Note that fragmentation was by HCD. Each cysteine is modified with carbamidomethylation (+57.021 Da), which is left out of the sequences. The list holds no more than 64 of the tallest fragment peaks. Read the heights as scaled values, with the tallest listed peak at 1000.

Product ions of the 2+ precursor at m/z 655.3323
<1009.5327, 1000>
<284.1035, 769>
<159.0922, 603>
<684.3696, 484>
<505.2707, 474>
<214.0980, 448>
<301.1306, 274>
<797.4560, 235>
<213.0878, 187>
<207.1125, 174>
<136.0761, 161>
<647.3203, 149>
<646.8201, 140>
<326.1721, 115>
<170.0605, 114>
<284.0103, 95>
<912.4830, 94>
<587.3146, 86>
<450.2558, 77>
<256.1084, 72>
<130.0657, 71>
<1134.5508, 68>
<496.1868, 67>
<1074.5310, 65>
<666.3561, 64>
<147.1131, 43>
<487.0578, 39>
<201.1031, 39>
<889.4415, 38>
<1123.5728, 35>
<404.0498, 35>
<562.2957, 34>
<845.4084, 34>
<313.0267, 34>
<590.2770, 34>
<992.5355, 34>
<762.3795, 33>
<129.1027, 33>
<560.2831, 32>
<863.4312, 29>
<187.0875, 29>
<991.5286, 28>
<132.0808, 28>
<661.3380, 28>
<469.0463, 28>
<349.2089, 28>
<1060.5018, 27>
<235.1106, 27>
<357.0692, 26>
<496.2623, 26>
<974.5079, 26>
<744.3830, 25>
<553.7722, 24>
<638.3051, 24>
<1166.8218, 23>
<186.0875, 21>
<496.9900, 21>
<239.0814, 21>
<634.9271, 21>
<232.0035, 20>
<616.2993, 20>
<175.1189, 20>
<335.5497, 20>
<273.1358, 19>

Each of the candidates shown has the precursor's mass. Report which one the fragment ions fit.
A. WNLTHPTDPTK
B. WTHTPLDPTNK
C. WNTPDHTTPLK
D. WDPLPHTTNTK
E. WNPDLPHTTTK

Answer: E
Totals of matched b and y ions: 6 for A, 3 for B, 6 for C, 3 for D and 12 for E.

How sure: 0.99
Ions assigned: y1-18 129.1027, y1 147.1131, immonium W 159.0922, int. PD 213.0878, a2 273.1358, b2-17 284.1035, b2 301.1306, int. PDL 326.1721, y3 349.2089, y4 450.2558, b4-17 496.1868, y9-18^2 496.2623, y9^2 505.2707, y10-17^2 553.7722, int. PDLPH 560.2831, y10^2 562.2957, y5 587.3146, precursor-17^2 646.8201, precursor-17^2 13C 647.3203, y6-18 666.3561, y6 684.3696, y7 797.4560, y8 912.4830, y9-18 991.5286, y9-18 13C 992.5355, y9 1009.5327, y10 1123.5728